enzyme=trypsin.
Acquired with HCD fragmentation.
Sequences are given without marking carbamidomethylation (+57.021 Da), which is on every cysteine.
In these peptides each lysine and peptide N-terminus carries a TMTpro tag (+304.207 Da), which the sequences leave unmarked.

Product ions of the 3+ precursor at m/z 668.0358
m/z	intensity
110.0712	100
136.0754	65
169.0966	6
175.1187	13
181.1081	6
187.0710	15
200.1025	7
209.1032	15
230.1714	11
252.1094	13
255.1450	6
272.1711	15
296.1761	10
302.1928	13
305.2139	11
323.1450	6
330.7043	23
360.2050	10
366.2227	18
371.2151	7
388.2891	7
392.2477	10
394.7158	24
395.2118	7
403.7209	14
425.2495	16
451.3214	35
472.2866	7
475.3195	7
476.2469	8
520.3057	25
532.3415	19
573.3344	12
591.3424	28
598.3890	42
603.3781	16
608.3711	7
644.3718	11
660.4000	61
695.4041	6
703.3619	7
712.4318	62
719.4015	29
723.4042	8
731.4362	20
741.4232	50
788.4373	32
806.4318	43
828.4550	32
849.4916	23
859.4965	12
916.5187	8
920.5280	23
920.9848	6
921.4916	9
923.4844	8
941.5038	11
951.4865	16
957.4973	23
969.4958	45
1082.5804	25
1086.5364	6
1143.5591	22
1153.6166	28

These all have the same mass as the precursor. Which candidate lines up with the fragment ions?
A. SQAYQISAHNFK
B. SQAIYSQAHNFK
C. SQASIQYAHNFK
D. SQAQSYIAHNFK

The answer is D.

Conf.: 99%
Assignments: 110.0712 = imm. H, 136.0754 = imm. Y, 181.1081 = internal AH-CO, 200.1025 = internal QA, 209.1032 = internal AH, 252.1094 = internal HN, 305.2139 = tag ion, 323.1450 = internal AHN, 392.2477 = b1, 425.2495 = y4^2, 451.3214 = y1, 520.3057 = b2, 573.3344 = b3-H2O, 591.3424 = b3, 598.3890 = y2, 695.4041 = y3-NH3, 712.4318 = y3, 719.4015 = b4, 806.4318 = b5, 849.4916 = y4, 920.5280 = y5, 941.5038 = a6, 951.4865 = b6-H2O, 969.4958 = b6, 1082.5804 = b7, 1153.6166 = b8